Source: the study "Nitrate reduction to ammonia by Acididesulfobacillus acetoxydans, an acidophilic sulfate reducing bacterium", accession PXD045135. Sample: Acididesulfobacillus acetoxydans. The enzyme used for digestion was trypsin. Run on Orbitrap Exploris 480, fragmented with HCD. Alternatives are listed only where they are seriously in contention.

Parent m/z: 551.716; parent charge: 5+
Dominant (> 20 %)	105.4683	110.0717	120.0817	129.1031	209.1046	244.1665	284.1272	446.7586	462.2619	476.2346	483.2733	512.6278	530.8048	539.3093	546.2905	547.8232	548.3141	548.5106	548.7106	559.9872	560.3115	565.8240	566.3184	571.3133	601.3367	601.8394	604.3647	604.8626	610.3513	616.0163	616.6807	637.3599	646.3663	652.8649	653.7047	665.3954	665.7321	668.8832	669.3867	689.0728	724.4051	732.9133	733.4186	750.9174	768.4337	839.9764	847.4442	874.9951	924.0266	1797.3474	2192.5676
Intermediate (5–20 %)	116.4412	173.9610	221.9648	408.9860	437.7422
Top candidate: QAGKKIPGEPAAAAQELVRLLHEEAK (90%)
PTMs: none
Calculated mass: 2753.5188 Da
Matched intensity: 63%
Backbone bonds with an ion: 9 of 25
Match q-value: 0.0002
Protein match: Electron transfer flavoprotein subunit beta (DEACI_0459, A0A8S0X370)
Location: 230-255
Taxon: Acididesulfobacillus acetoxydans
Precursor neutral mass: 2753.544 Da
Stretches of unproven order: Q1-E9, V18-H22, E23-K26
Matched peaks:
Imm-H 110.0717
y1-H2O 129.1031
internal PGE 284.1272
b9-NH3^2 446.7586
y4 476.2346
y13^3 512.6278
b11-NH3^2 530.8048
b11^2 539.3093
y9^2 547.8232
precursor-NH3^5 548.3141
precursor-NH3^5 M+1 548.5106
precursor-NH3^5 M+2 548.7106
y15^3 559.9872
b12-H2O^2 565.8240
b12-NH3^2 566.3184
b13-H2O^2 601.3367
b13-NH3^2 601.8394
y10^2 604.3647
y10^2 M+1 604.8626
b13^2 610.3513
y17^3 616.0163
b14-NH3^2 637.3599
y11^2 668.8832
y11^2 M+1 669.3867
y12-NH3^2 724.4051
y12^2 732.9133
y12^2 M+1 733.4186
y13^2 768.4337
y16^2 874.9951